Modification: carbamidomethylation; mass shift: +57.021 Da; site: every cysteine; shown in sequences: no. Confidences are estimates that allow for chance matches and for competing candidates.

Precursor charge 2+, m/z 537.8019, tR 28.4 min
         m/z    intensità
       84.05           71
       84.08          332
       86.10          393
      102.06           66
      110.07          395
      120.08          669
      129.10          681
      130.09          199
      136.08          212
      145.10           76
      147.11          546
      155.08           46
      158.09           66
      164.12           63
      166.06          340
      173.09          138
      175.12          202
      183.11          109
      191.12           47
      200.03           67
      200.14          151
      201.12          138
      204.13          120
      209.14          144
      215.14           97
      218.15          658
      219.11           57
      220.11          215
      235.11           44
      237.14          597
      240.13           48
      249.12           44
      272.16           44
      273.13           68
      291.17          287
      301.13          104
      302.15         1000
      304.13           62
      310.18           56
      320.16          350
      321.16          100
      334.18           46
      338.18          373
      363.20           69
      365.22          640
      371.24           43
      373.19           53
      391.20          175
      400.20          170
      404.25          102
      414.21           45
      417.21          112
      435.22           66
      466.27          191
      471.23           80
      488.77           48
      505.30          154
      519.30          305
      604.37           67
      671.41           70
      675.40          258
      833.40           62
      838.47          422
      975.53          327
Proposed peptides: {"VHYAVTISGK": "99%"}
Formula: C49H79N13O14
Theoretical neutral mass: 1073.5869 Da
Mass error: +2.1 ppm
Bond coverage: 9 of 9
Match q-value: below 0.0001
Stretches of unproven order: none
What each peak is: 147.11 is y1; 204.13 is y2; 291.17 is y3; 404.25 is y4; 505.30 is y5; 604.37 is y6; 675.40 is y7; 838.47 is y8; 975.53 is y9; 237.14 is b2; 400.20 is b3; 471.23 is b4; 129.10 is y1-H2O; 130.09 is y1-NH3; 209.14 is a2; 272.16 is int(AVT); 334.18 is int(YAV); 435.22 is int(YAVT); 84.08 is imm(K-NH3); 86.10 is imm(L/I); 110.07 is imm(H); 136.08 is imm(Y)

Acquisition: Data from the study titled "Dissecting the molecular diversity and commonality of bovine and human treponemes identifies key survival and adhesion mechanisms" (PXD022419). Recorded for this sample: organism: Treponema phagedenis; material: cell pellet. Proteolysis was carried out with trypsin. The instrument in this experiment was Q Exactive.